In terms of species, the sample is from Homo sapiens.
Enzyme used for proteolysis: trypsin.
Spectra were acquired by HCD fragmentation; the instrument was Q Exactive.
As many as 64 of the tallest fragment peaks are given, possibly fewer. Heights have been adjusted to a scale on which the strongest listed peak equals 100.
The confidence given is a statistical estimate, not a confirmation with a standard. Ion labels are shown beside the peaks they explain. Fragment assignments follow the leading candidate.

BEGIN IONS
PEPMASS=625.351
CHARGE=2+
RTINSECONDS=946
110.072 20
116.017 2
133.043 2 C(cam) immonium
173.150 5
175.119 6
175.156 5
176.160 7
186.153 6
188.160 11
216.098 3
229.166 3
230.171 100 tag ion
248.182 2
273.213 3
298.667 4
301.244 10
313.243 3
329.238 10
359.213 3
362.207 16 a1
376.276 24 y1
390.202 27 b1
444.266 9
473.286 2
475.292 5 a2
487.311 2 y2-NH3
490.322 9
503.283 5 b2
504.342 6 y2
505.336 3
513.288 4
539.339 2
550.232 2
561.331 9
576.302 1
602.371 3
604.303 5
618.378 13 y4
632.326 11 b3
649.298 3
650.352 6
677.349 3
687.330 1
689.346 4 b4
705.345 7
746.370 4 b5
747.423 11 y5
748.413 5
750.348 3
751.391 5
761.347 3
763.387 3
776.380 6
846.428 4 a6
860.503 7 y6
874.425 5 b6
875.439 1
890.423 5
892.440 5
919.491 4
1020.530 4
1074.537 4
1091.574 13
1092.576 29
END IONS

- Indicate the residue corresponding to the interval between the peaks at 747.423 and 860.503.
  A residue mass of 113.084, that of leucine or isoleucine (L/I), matches the observed gap of 113.080.

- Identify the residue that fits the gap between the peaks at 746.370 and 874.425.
  A difference of 128.055 is observed; it matches glutamine (Q), residue mass 128.059.

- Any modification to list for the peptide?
  Yes. Reportable: a TMT 6/10/11-plex tag on the N-terminus, carbamidomethylation on C1 and a TMT 6/10/11-plex tag on K7.

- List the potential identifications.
  [+229.1629]-C[+57.0215]IEGGQK[+229.1629] (high, 99%)

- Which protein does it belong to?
  Pleckstrin (PLEK, P08567), residues 102 to 108.

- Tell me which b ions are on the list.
  b1, b2, b3, b4, b5 and b6.

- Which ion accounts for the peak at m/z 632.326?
  The peak at m/z 632.326 is assigned to b3, which represents the first 3 residues (CIE), charge 1+.

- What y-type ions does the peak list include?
  y1, y2, y4, y5 and y6.